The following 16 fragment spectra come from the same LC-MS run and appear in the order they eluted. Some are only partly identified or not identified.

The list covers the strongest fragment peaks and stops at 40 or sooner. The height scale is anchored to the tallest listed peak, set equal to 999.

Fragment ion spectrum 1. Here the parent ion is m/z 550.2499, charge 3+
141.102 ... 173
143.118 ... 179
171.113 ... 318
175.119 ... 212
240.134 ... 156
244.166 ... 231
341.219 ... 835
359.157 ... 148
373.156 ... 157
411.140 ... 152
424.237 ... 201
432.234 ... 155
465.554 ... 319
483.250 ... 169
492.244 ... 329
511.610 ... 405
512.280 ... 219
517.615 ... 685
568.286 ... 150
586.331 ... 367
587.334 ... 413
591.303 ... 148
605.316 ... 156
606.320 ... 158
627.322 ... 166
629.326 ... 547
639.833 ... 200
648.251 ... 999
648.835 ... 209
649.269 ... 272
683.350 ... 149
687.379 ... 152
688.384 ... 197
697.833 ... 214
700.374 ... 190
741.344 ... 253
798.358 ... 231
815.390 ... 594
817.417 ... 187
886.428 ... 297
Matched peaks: y2 244.166, y3 341.219, y3++ 171.113, y7 629.326, y9 815.390, y10 886.428, y11++ 492.244, b3 411.140, y8-NH3 741.344, y9-NH3 798.358, b6-H3PO4 568.286, b6-H2O 648.251, b7-H2O++ 373.156
Putative IDs:
1) SRS[Phospho]PGTPAGEGSGSPPK [toss-up]
2) S[Phospho]RSPGTPAGEGSGSPPK [long shot]
The doubt is over which residue is modified.

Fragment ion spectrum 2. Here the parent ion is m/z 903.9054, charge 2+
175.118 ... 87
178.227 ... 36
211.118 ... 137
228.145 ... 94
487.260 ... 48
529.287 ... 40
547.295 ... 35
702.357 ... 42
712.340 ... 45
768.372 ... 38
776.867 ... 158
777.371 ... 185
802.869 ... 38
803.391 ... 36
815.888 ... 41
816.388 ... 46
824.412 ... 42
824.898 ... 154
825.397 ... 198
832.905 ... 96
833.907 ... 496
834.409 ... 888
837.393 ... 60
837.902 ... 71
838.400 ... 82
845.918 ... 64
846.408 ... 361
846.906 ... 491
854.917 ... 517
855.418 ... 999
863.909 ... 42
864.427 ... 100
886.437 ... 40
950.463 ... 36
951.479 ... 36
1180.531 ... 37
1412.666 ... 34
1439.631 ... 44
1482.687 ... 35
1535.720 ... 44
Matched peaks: y1 175.118, y4 547.295, y11 1412.666, b2 228.145, y4-H2O 529.287, b2-NH3 211.118, b6-H3PO4 702.357, precursor-H3PO4++ 854.917, precursor-H3PO4++ M+1 855.418
Putative IDs:
1) ARS[Phospho]YIETETESRER [likely]
2) ARSYIETETES[Phospho]RER [long shot]
3) ARSYIETET[Phospho]ESRER [long shot]
The doubt is over which residue is modified.

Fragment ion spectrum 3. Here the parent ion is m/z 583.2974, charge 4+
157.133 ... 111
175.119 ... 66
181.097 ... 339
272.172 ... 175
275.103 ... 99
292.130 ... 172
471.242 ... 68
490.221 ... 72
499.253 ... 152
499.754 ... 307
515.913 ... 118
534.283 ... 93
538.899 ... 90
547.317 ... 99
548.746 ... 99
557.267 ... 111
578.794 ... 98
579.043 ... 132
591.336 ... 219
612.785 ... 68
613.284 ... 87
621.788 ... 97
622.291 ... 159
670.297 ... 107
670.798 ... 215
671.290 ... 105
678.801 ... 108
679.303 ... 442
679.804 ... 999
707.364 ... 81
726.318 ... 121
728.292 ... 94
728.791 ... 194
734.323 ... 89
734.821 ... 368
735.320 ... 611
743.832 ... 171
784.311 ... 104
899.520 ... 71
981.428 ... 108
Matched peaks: y8 899.520, y10++ 547.317, y11-NH3++ 622.291, precursor-H2O++++ 578.794, precursor-NH3++++ 579.043
Putative IDs:
1) EADSKPVSQKS[Phospho]PPPAEKVEVK [long shot]
2) EADSKPVS[Phospho]QKSPPPAEKVEVK [long shot]
3) EADS[Phospho]KPVSQKSPPPAEKVEVK [long shot]
The doubt is over which residue is modified.

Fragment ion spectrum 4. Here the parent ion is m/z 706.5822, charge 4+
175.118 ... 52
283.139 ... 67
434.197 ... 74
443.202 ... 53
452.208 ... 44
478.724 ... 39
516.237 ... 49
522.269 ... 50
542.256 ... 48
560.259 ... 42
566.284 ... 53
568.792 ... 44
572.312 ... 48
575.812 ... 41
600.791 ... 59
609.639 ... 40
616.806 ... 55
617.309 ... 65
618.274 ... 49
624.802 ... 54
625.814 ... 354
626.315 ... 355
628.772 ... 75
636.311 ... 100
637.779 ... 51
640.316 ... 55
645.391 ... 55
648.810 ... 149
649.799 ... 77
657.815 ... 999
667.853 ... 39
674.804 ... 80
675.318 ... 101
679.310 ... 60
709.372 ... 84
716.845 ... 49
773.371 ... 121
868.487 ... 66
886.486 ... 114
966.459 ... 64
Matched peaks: y6 645.391, y9 966.459, y12++ 624.802, y14++ 716.845, b7 618.274, b10++ 452.208, b12++ 516.237, y9-H3PO4 868.487, y12-H3PO4++ 575.812, y14-H3PO4++ 667.853, b10-H2O++ 443.202, b11-H2O++ 478.724, b15-H2O++ 637.779
Putative IDs:
1) GAHAHSGPTSAGSSSVPSPGQPGS[Phospho]PSVSKK [toss-up]

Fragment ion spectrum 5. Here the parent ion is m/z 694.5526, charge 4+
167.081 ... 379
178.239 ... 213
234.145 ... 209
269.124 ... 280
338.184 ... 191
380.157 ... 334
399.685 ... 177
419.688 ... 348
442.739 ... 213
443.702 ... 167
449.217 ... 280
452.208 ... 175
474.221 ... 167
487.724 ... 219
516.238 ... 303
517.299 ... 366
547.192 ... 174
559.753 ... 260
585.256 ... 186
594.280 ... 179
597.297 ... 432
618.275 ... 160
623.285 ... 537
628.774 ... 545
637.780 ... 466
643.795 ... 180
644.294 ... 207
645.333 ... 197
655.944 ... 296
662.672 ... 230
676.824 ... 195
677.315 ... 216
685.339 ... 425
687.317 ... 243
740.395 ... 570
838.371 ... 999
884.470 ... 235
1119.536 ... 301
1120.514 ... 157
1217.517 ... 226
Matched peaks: y2 234.145, y5 517.299, y8 838.371, y8++ 419.688, y11 1120.514, b5 474.221, b7 618.275, b10++ 452.208, b11++ 487.724, b12++ 516.238, b13++ 559.753, y8-H3PO4 740.395, y13-H2O++ 643.795, b9-H2O++ 399.685, b15-H3PO4++ 637.780, b16-H3PO4++ 687.317, y13-H2O++ M+1 644.294
Putative IDs:
1) GAHAHSGPTSAGSSS[Phospho]VPSPGQPGS[Phospho]PSVSK [toss-up]
2) GAHAHSGPTSAGSS[Phospho]SVPSPGQPGS[Phospho]PSVSK [long shot]
3) GAHAHSGPTSAGSSSVPS[Phospho]PGQPGS[Phospho]PSVSK [long shot]
4) GAHAHSGPTSAGS[Phospho]SSVPSPGQPGS[Phospho]PSVSK [long shot]
The doubt is over which residue is modified.

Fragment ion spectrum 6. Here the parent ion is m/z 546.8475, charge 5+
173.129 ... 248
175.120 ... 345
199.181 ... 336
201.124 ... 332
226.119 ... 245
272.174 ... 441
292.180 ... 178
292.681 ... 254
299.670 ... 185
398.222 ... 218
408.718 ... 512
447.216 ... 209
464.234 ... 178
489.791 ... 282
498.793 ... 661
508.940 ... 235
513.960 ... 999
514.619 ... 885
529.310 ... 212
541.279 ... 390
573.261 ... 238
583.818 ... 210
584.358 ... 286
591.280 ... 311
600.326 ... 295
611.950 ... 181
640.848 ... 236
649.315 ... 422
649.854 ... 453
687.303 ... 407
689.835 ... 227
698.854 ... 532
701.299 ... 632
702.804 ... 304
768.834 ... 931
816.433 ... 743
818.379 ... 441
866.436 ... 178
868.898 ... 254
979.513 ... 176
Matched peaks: y1 175.120, y5 591.280, y7 816.433, y7++ 408.718, y5-H2O 573.261, y8-H2O++ 464.234, y12-H3PO4++ 687.303, y13-H3PO4++ 768.834, y15-H3PO4++ 868.898, b9-H2O 979.513, a2 199.181
Putative IDs:
1) LLKEGEEPTVYS[Phospho]DDEEPKDETAR [likely]
2) LLKEGEEPTVY[Phospho]SDDEEPKDETAR [long shot]
The doubt is over which residue is modified.

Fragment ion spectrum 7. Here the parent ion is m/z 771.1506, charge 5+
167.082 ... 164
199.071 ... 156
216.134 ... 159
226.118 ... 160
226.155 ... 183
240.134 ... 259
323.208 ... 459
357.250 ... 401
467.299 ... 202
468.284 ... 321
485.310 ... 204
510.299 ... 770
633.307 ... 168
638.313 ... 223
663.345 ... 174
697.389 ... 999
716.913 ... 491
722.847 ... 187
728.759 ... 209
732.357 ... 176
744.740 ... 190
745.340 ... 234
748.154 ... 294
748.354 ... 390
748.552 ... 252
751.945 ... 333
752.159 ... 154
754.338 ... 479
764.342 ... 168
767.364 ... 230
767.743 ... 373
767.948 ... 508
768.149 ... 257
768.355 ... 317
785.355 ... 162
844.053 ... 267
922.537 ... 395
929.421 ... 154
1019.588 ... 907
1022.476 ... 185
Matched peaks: y3 357.250, y4 485.310, y6 697.389, y8 922.537, y9 1019.588, y9++ 510.299, y13++ 716.913, y31^5 745.340, y4-H2O 467.299, y4-NH3 468.284, b2-H3PO4 199.071, b16-H3PO4++ 929.421, precursor-NH3^5 767.743, internal KS 216.134, internal QP 226.118, internal KP 226.155, internal KPP 323.208, internal PPKPDQ 663.345, precursor-NH3^5 M+1 767.948, precursor-NH3^5 M+2 768.149, precursor-NH3^5 M+3 768.355
Putative IDs:
1) ES[Phospho]EKSLENETLNKEEDC[Carbamidomethyl]HS[Phospho]PTSKPPKPDQPLK [long shot]
2) ESEKS[Phospho]LENETLNKEEDC[Carbamidomethyl]HS[Phospho]PTSKPPKPDQPLK [long shot]
3) ESEKSLENET[Phospho]LNKEEDC[Carbamidomethyl]HS[Phospho]PTSKPPKPDQPLK [long shot]
The doubt is over which residue is modified.

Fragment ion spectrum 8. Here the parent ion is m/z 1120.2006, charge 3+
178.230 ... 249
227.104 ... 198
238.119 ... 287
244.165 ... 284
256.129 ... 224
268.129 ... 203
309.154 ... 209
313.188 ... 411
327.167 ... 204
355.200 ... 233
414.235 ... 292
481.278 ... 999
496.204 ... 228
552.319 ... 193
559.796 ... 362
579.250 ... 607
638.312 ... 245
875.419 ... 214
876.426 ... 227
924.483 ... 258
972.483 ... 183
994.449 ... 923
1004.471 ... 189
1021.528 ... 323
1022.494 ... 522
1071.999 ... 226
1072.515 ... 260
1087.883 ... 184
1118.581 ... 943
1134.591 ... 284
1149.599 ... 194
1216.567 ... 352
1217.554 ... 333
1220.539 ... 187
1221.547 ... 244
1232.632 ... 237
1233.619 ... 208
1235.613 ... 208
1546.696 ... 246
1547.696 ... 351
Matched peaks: y2 244.165, y5 579.250, y12 1216.567, b5 496.204, b10 994.449, b12 1220.539, b15 1546.696, b21++ 1071.999, y3-H3PO4 313.188, y5-H3PO4 481.278, y6-H3PO4 552.319, y10-H3PO4 924.483, y11-H3PO4 1021.528, y12-H3PO4 1118.581, y12-H3PO4++ 559.796, y13-H3PO4 1232.632, internal PE 227.104, internal APS-H2O 238.119, internal APS 256.129, internal NPP 309.154, internal PTQ 327.167, internal PGTV 355.200, internal PSTK 414.235, b12 M+1 1221.547, b15 M+1 1547.696
Putative IDs:
1) [Gln->pyro-Glu]-QEAPSTKGPDPEPTQPGTVKNPPEAATAPAS[Phospho]PK [very likely]

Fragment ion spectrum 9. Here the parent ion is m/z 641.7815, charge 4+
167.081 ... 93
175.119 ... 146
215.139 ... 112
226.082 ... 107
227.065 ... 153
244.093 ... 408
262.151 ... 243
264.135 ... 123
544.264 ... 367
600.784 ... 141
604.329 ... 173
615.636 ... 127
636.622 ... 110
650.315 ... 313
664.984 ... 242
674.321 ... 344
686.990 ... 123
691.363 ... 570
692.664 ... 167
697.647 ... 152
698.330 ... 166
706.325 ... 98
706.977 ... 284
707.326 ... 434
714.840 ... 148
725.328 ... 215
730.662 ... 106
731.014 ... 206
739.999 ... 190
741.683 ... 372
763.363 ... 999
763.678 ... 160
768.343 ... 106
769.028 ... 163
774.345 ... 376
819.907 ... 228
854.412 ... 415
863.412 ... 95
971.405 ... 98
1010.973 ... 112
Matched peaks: y1 175.119, y2 262.151, y9++ 600.784, y10++ 650.315, y11++ 714.840, y12++ 763.363, y13++ 819.907, y18+++ 725.328, y19+++ 774.345, b2 244.093, y14-H3PO4++ 854.412, b2-H2O 226.082, b2-NH3 227.065
Putative IDs:
1) DQFGSSHS[Phospho]LPEVQQHMREESR [toss-up]
2) DQFGS[Phospho]SHSLPEVQQHMREESR [long shot]
3) DQFGSS[Phospho]HSLPEVQQHMREESR [long shot]
The doubt is over which residue is modified.

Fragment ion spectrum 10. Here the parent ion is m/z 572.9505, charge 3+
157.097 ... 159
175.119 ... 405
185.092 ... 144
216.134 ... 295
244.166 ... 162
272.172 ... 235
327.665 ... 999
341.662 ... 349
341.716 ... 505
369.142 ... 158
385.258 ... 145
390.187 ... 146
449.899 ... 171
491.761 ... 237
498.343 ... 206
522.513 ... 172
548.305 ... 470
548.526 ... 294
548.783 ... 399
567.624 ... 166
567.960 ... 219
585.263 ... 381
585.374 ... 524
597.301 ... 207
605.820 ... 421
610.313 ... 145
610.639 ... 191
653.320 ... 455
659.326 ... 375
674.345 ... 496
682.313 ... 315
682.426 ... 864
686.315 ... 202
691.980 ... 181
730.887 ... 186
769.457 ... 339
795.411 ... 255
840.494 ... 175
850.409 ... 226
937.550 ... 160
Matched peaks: y1 175.119, y2 272.172, y3 385.258, y4 498.343, y5 585.374, y6 682.426, y6++ 341.716, y7 769.457, y8 840.494, y9 937.550, b7-H3PO4 585.263, b8-H3PO4 682.313, b8-H3PO4++ 341.662, b9-H3PO4++ 390.187, b10-H3PO4 850.409, b15-H3PO4++ 674.345, internal SP-CO 157.097, internal SP 185.092
Putative IDs:
1) KGSDGAS[Phospho]PPASPSIIPR [very likely]
2) KGS[Phospho]DGASPPASPSIIPR [long shot]
The doubt is over which residue is modified.

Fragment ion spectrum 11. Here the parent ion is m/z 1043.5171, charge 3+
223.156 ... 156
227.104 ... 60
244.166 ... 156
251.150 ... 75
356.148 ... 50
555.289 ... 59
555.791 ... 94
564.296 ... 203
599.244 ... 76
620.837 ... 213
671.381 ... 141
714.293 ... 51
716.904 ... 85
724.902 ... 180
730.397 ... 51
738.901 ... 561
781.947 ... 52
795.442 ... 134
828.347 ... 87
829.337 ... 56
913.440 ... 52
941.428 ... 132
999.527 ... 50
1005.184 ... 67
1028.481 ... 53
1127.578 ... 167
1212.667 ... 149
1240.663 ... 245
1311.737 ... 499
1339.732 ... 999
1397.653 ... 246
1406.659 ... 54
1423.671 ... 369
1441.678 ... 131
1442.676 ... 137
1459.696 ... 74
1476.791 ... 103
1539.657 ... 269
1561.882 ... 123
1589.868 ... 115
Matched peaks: y2 244.166, y5 599.244, y13 1539.657, b6 671.381, b10 999.527, b11 1127.578, b11++ 564.296, b12 1240.663, b12++ 620.837, b13 1339.732, b14 1476.791, b14++ 738.901, b15 1589.868, b15++ 795.442, y13-H3PO4 1441.678, y25-NH3++ 1406.659, b11-H2O++ 555.289, a12 1212.667, a13 1311.737, a15 1561.882, internal HI-CO 223.156, internal PE 227.104, internal HI 251.150, internal PEE 356.148, internal PEETQE 714.293, y13-H3PO4 M+1 1442.676
Putative IDs:
1) VSIQSRPGSSQLVHIPEETQENISTS[Phospho]PK [likely]
2) VSIQSRPGSSQLVHIPEETQENIS[Phospho]TSPK [long shot]
3) VSIQSRPGSSQLVHIPEETQENIST[Phospho]SPK [long shot]
The doubt is over which residue is modified.

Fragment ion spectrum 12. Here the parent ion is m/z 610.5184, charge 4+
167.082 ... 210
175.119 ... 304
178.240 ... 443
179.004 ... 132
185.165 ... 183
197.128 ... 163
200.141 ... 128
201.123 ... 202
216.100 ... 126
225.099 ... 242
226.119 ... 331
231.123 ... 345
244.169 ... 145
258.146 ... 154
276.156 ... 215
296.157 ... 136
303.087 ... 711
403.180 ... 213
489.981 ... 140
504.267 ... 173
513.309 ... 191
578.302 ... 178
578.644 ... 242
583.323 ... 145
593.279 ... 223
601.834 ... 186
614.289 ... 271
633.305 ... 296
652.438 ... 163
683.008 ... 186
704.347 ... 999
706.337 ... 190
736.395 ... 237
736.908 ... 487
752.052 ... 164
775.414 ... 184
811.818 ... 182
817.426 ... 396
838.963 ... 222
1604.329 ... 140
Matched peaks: y2 276.156, y4 504.267, y5 633.305, y6 704.347, y7 817.426, b2 225.099, b14++ 811.818, y2-H2O 258.146
Putative IDs:
1) HSS[Phospho]LGDHKS[Phospho]LEAEALAEDIEK [likely]
2) HS[Phospho]S[Phospho]LGDHKSLEAEALAEDIEK [long shot]
3) HS[Phospho]SLGDHKS[Phospho]LEAEALAEDIEK [long shot]
The doubt is over which residue is modified.

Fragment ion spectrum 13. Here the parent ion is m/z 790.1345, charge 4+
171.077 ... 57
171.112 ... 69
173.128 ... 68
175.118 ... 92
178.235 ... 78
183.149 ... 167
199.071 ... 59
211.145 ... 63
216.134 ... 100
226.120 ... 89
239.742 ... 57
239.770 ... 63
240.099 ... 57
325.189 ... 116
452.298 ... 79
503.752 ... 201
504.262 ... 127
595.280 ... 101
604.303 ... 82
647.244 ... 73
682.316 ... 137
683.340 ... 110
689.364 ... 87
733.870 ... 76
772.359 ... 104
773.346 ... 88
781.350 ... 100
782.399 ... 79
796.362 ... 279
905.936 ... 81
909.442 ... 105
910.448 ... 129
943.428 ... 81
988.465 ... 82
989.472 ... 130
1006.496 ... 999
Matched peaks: y1 175.118, y5 595.280, y6 682.316, y7 796.362, y8 909.442, y9 1006.496, y9++ 503.752, b2 216.134, y9-NH3 989.472, b16-H2O++ 773.346, internal LP-CO 183.149, internal LP 211.145, internal APG 226.120, internal PLN 325.189
Putative IDs:
1) SKAPGS[Phospho]PVSSLSADQASSSTLLPLNSGEFSR [long shot]
2) SKAPGSPVSS[Phospho]LSADQASSSTLLPLNSGEFSR [long shot]
The doubt is over which residue is modified.

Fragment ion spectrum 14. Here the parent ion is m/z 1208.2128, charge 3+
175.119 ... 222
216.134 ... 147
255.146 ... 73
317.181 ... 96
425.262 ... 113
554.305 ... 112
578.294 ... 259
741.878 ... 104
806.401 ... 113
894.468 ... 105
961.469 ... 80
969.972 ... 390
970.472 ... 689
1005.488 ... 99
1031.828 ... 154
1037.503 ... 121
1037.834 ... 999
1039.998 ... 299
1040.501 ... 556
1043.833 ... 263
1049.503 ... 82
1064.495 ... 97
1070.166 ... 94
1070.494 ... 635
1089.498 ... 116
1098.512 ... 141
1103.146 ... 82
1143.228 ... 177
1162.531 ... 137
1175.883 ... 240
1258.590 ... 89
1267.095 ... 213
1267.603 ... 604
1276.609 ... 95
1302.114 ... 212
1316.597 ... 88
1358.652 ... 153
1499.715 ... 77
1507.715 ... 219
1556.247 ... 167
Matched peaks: y1 175.119, y3 425.262, y4 554.305, y12++ 741.878, y13++ 806.401, y16++ 969.972, b2 216.134, b3 317.181, b10 1089.498, y18-H3PO4++ 1039.998, y22-H3PO4++ 1267.095, b9-H3PO4 894.468, y16++ M+1 970.472, y18-H3PO4++ M+1 1040.501, y22-H3PO4++ M+1 1267.603
Putative IDs:
1) SKTPPSNLS[Phospho]PIEDAS[Phospho]PTEELRQAAEMEELHR [likely]
2) SKTPPS[Phospho]NLSPIEDAS[Phospho]PTEELRQAAEMEELHR [long shot]
The doubt is over which residue is modified.

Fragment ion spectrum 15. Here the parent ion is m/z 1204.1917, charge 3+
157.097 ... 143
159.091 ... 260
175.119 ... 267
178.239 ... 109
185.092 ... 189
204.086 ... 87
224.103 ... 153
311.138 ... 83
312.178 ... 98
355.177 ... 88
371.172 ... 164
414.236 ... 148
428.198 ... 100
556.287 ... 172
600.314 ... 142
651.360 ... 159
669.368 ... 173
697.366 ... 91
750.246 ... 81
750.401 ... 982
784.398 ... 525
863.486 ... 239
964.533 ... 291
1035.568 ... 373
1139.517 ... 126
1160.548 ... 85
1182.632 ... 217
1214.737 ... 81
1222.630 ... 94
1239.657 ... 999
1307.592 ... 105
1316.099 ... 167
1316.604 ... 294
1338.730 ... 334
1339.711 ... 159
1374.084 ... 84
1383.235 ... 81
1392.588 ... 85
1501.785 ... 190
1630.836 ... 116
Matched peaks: y1 175.119, y2 312.178, y6 750.401, y7 863.486, y8 964.533, y9 1035.568, y10 1182.632, y11 1239.657, y12 1338.730, y13 1501.785, y14 1630.836, b2 185.092, b3 371.172, b4 428.198, b5 556.287, b6 669.368, b7 784.398, y11-NH3 1222.630, b6-H2O 651.360, a2 157.097, internal GKLD 414.236, internal PWGKLD 697.366, imm(W) 159.091
Putative IDs:
1) SPWGKLDPYDS[Phospho]S[Phospho]EDDKEYVGFATLPNQVHR [toss-up]
2) SPWGKLDPY[Phospho]DS[Phospho]SEDDKEYVGFATLPNQVHR [long shot]
3) SPWGKLDPY[Phospho]DSS[Phospho]EDDKEYVGFATLPNQVHR [long shot]
The doubt is over which residue is modified.

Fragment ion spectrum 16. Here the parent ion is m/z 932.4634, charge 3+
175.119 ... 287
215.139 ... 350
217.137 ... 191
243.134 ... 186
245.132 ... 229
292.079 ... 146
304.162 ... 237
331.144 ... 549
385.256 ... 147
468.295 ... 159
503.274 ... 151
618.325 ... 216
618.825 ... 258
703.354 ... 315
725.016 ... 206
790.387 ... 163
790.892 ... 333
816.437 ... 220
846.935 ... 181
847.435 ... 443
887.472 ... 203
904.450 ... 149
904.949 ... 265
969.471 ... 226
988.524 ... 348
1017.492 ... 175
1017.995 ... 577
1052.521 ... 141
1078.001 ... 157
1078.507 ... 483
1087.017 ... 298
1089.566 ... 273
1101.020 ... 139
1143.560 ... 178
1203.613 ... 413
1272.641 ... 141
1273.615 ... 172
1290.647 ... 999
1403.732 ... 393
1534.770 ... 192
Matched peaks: y1 175.119, y3 385.256, b2 245.132, b8 847.435, y4-H3PO4 468.295, b5-H2O 618.325, a2 217.137
Putative IDs:
1) IMMFIGGPATQGPGMVVGDELKT[Phospho]PIR [toss-up]
Probably mixed in: AVC[Carbamidomethyl]MLSNTTAIAEAWAR (2+), giving b3 331.144, y4 503.274, y6 703.354, y7 816.437, y8 887.472, y9 988.524, y10 1089.566, y11 1203.613, y12 1290.647, y13 1403.732, y14 1534.770

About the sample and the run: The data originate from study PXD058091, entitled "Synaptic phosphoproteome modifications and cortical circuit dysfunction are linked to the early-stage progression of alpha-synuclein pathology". Sample from Mus musculus. Sample details: strain: C57; material: sensorimotor cortex homogenate; treatment: monomeric alpha-synuclein (control); time: 3 months post-injection; extract: phosphopeptide enrichment (PolyMAC). Proteolysis was carried out with trypsin. MS2 spectra: HCD, acquired on Orbitrap Fusion Lumos.